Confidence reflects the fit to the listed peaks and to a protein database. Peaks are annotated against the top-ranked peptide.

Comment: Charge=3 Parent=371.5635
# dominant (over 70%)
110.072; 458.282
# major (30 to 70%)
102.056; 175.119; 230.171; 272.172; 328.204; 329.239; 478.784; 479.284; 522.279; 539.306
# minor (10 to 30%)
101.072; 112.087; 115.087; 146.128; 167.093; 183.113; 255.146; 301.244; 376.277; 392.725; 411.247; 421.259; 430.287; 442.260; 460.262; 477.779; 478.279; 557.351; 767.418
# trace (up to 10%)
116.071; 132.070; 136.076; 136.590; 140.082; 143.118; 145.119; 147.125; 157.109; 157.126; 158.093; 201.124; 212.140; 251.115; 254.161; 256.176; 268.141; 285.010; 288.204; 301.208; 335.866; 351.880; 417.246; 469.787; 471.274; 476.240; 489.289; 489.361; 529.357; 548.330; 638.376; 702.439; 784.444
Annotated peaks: 101.072 [imm Q], 102.056 [imm E], 112.087 [imm R-NH3], 136.590 [y2++], 157.109 [y1-H2O+], 158.093 [y1-NH3+], 175.119 [y1+], 230.171 [tag ion], 254.161 [y2-H2O+], 255.146 [y2-NH3+], 272.172 [y2+], 301.244 [a1+], 328.204 [y5++], 329.239 [b1+], 392.725 [y6++], 411.247 [y3-NH3+], 421.259 [b5++], 430.287 [a2+], 458.282 [b2+], 469.787 [b6++], 529.357 [a3+], 539.306 [y4-NH3+], 557.351 [b3+], 638.376 [y5-NH3+], 767.418 [y6-NH3+], 784.444 [y6+]
Potential peptides:
  [TMT6plex]-VEVQRPR (confidence 95%)
Theoretical neutral mass: 1111.6665 Da | Matched intensity: 59% | Backbone bonds with an ion: 5 of 6 | Protein: Glucosidase 2 subunit beta (PRKCSH, I3IZ89) | Position in protein: 18-24 | Precursor neutral mass: 1111.669 Da

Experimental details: Species sampled: Oreochromis niloticus niloticus. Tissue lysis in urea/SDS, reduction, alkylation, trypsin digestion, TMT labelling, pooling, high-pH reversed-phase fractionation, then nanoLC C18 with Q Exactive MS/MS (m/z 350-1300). Sample conditions: fraction: 5. The protease here was trypsin. Note that the data were acquired on Q Exactive with HCD fragmentation.